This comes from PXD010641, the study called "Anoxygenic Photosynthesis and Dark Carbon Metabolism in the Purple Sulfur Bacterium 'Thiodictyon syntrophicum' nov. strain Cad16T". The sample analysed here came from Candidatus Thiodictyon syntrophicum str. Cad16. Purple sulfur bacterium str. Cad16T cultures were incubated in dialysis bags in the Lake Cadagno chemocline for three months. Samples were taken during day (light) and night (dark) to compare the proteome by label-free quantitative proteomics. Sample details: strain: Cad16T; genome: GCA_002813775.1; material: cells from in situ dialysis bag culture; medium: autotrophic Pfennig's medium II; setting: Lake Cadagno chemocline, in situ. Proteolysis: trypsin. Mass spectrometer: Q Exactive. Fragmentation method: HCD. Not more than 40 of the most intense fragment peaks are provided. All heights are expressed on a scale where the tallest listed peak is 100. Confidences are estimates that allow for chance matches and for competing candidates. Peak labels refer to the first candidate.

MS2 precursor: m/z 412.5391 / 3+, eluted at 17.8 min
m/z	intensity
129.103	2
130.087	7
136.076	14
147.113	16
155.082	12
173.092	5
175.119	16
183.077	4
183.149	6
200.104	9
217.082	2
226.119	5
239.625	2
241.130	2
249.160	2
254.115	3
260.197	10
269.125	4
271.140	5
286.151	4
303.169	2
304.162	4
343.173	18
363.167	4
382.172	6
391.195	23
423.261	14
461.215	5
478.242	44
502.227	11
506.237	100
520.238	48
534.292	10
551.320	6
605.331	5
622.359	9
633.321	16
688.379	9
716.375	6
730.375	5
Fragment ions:
- 136.076: imm Y
- 175.119: y1
- 217.082: internal ES
- 269.125: b2-NH3
- 286.151: b2
- 304.162: y2
- 343.173: b3
- 391.195: y3
- 478.242: a4
- 502.227: y4-H2O
- 506.237: b4
- 520.238: y4
- 633.321: y5
- 688.379: a6
- 716.375: b6
- 730.375: y6
Call: REGYPLESER
Chance of being right: 0.99
Modified residues: none
Calculated mass: 1234.5942 Da
Intensity explained: 68%
Organism: Candidatus Thiodictyon